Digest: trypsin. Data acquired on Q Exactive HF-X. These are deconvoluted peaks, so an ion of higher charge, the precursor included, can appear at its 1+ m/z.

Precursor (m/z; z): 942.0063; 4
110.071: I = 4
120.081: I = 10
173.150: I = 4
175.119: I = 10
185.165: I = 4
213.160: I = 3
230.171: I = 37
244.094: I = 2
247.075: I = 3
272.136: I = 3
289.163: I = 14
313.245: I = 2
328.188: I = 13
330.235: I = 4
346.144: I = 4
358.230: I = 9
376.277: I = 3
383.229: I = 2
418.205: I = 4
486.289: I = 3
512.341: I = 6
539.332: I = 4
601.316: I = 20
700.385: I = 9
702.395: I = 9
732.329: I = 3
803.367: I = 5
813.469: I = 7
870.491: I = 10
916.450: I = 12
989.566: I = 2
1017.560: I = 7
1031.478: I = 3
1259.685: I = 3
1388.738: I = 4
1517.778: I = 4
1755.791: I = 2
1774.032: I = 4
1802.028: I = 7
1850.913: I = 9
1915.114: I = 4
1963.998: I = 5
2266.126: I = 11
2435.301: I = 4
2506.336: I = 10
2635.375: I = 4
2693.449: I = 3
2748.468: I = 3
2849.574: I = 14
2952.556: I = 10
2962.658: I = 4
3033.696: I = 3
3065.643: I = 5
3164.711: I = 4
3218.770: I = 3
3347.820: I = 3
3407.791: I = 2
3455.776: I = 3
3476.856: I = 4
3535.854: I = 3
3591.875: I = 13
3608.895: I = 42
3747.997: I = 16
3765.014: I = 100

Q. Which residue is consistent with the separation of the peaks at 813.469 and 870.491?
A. That is a gap of 57.022, so it matches glycine (G) (residue mass 57.021).

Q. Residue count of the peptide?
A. The peptide is 27 residues long.

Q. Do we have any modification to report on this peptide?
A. Modified: yes (a TMT 6/10/11-plex tag on the N-terminus, a TMT 6/10/11-plex tag on K12 and a TMT 6/10/11-plex tag on K18).

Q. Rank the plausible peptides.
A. {"[TMT6plex]-QQDVLGFLEANK[TMT6plex]IGFEEK[TMT6plex]DIAANEENR": "99%"}

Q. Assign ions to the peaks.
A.
175.119: y1
289.163: y2
418.205: y3
732.329: y6
803.367: y7
916.450: y8
1031.478: y9
1388.738: y10
1517.778: y11
1850.913: y14
1963.998: y15
2435.301: y17
2506.336: y18
2635.375: y19
2748.468: y20
2952.556: y22
3065.643: y23
3164.711: y24
3407.791: y26
358.230: b1
486.289: b2
601.316: b3
700.385: b4
813.469: b5
870.491: b6
1017.560: b7
1259.685: b9
1802.028: b12
1915.114: b13
2849.574: b19
2962.658: b20
3033.696: b21
3218.770: b23
3347.820: b24
3476.856: b25
272.136: y2-NH3
330.235: a1
989.566: a7
1774.032: a12
3765.014: prec
185.165: VL-CO internal
213.160: VL internal
244.094: QD internal
328.188: DVL internal
120.081: Imm-F
230.171: tag ion

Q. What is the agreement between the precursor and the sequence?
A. By calculation the m/z is 942.0070, which means an error of -0.8 ppm.